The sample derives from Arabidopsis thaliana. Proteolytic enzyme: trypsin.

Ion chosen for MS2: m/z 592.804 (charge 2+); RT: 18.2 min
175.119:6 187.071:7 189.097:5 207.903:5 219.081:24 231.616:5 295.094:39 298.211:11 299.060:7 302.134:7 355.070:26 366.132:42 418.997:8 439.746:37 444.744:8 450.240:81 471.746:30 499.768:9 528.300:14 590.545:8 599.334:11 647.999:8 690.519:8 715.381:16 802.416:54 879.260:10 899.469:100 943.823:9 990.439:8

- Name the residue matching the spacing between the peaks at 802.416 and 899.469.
  Gap: 97.053 | Match: proline (P) | Residue mass: 97.053

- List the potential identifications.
  ADVPSNNAIQR (prob. 0.99)

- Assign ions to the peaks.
  899.47 = y(8); 450.24 = y(8)++; 802.42 = y(7); 715.38 = y(6); 499.77 = y(9)++; 187.07 = b(2); 175.12 = y(1)

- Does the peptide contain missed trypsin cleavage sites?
  Missed cleavages: none.

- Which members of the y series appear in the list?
  y1, y6, y7, y8 and y9.

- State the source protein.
  Uncharacterized protein F12P21.4 (F12P21.4, Q9C756), residues 733 to 743 (other genes whose proteins hold it: 5).